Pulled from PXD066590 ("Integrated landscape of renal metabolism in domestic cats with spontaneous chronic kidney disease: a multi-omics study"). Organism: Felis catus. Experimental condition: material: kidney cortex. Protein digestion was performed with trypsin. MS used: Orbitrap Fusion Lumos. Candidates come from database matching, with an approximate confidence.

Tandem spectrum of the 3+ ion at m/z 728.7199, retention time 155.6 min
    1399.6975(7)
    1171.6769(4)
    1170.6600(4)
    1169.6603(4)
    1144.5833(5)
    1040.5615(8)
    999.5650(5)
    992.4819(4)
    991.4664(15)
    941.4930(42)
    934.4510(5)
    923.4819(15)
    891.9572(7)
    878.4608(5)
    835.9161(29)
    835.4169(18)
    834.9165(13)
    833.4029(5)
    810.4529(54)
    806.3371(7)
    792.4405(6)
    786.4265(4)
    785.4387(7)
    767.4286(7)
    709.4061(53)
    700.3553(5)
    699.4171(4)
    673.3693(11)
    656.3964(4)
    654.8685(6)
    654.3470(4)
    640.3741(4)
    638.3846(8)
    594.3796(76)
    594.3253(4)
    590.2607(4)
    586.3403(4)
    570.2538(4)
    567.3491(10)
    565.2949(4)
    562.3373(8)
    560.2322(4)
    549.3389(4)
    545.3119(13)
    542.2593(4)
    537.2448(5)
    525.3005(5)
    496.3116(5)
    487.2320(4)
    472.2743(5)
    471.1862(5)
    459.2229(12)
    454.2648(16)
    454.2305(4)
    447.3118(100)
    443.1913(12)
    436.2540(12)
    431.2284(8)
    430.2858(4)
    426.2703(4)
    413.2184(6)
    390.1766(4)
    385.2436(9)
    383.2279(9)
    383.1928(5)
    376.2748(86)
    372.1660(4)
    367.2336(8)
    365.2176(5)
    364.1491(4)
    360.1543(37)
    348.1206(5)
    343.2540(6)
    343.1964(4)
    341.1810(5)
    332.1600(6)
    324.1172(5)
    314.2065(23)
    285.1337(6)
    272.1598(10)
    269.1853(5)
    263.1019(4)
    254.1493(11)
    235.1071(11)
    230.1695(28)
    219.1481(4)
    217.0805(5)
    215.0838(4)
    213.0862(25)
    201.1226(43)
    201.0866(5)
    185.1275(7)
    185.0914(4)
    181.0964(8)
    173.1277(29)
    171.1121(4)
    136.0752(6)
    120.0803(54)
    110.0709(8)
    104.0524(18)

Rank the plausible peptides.
SLLASLAEPDFVMTDFAK[+229.1629] - confident

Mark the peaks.
104.0524 (M immonium), 120.0803 (F immonium), 173.1277 (a2), 185.0914 (int. PD-CO), 185.1275 (int. LA), 201.0866 (int. AE), 201.1226 (b2), 213.0862 (int. PD), 217.0805 (int. TD), 230.1695 (intact tag), 235.1071 (int. DF-CO), 254.1493 (int. LAS-H2O), 263.1019 (int. DF), 272.1598 (int. LAS), 314.2065 (b3), 332.1600 (int. VMT), 343.1964 (int. ASLA), 348.1206 (int. MTD), 360.1543 (int. PDF), 364.1491 (int. TDF), 367.2336 (b4-H2O), 376.2748 (y1), 385.2436 (b4), 430.2858 (y2-NH3), 447.3118 (y2), 454.2648 (b5-H2O), 459.2229 (int. PDFV), 472.2743 (b5), 567.3491 (b6-H2O), 590.2607 (int. PDFVM), 594.3796 (y3), 638.3846 (b7-H2O), 656.3964 (b7), 700.3553 (y10 2+), 709.4061 (y4), 767.4286 (b8-H2O), 785.4387 (b8), 792.4405 (y5-H2O), 810.4529 (y5), 923.4819 (y6-H2O), 941.4930 (y6), 1040.5615 (y7), 1144.5833 (b11), 1399.6975 (y10)

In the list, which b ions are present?
b2, b3, b4, b5, b7, b8 and b11.

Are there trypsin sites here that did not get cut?
None present.